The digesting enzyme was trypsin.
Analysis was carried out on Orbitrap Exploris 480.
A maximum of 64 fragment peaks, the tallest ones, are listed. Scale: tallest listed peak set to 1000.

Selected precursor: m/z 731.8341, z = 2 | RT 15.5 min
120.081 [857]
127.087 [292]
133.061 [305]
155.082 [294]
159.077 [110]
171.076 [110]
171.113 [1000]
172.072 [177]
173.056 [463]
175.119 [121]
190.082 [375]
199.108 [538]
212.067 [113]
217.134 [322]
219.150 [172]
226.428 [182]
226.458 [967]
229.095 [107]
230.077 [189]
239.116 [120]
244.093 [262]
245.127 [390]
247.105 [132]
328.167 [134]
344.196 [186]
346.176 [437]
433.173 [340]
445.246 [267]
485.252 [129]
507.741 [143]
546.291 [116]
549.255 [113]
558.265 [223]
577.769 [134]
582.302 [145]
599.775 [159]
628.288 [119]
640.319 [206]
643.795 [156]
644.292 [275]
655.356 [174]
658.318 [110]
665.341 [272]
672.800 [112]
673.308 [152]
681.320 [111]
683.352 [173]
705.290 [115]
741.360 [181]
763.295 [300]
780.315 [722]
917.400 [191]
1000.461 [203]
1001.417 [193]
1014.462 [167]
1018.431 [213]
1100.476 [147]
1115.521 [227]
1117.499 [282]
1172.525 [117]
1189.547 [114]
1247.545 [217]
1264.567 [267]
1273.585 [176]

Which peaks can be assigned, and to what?
y2 +NG 190.082
y3 +G 247.105
y8 780.315
y10 +TH 1018.431
y11 +V 1117.499
y12 +F 1264.567
y13^2+ +P 681.320
b2 +TP 199.108
b3 +F 346.176
b4 +V 445.246
b5 +T 546.291
b6 +H 683.352
b10 1115.521
b10^2+ 558.265
b12 +TG 1273.585
y2-18 172.072
y2-17 173.056
y3-18 229.095
y3-17 230.077
y8-17 763.295
y11-17 1100.476
y12-17 1247.545
y13-17^2+ 672.800
b3-18 328.167
b6-18 665.341
b10-18^2+ 549.255
b11-18^2+ 599.775
b12-18^2+ 628.288
a2 171.113
a6 655.356
int(PG-28) 127.087
int(PG) 155.082
int(TG) 159.077
int(PF-28) 217.134
int(TH) 239.116
int(PF) 245.127
int(PFV) 344.196
int(PGYD) 433.173
int(FVTH) 485.252
int(PFVTH) 582.302
imm. F 120.081

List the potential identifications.
TPFVTHPGYDTGNG
Estimated confidence: almost certain
Next best: n/a